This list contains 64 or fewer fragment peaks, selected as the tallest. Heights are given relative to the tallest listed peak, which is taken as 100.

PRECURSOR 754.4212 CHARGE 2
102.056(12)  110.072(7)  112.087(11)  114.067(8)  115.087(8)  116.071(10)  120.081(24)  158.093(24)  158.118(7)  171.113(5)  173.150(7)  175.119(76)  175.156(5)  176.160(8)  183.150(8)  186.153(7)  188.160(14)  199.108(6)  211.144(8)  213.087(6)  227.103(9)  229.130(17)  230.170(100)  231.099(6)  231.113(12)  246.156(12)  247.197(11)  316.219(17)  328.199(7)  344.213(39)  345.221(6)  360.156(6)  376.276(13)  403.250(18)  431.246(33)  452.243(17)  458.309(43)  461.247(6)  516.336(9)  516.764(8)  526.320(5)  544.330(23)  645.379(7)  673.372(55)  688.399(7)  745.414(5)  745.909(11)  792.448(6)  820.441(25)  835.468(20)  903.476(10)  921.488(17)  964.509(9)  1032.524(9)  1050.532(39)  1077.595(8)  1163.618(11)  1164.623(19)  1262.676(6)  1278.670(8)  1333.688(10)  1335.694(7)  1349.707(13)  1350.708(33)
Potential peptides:
- [+229.1629]-NSLEFTELVAR | very high, 99%
Calculated monoisotopic mass: 1506.8245 Da
Error: +2.2 ppm
Share of listed intensity explained: 75%
Backbone bonds with an ion: 10 of 10
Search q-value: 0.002
Protein: Protein-cysteine N-palmitoyltransferase HHAT-like protein (Hhatl, Q9D1G3)
Location: 447-457
Protein's organism: Mus musculus
Observed mass: 1506.828 Da
Peaks accounted for: 102.056 imm E, 112.087 imm R-NH3, 120.081 imm F, 158.093 y1-NH3, 171.113 VA internal, 175.119 y1, 213.087 TE-H2O internal, 229.130 y2-NH3, 230.170 tag ion, 231.099 TE internal, 246.156 y2, 316.219 a1, 328.199 y3-NH3, 344.213 b1, 345.221 y3, 403.250 a2, 431.246 b2, 458.309 y4, 516.336 a3, 526.320 b3-H2O, 544.330 b3, 645.379 a4, 673.372 b4, 688.399 y6, 745.414 precursor-H2O++, 745.909 precursor-NH3++, 792.448 a5, 820.441 b5, 835.468 y7, 903.476 b6-H2O, 921.488 b6, 964.509 y8, 1032.524 b7-H2O, 1050.532 b7, 1077.595 y9, 1163.618 b8, 1164.623 y10, 1262.676 b9

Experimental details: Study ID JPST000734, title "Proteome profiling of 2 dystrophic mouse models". In terms of species, the sample is from Mus musculus. The sample was digested using trypsin. Instrument: Q Exactive, HCD.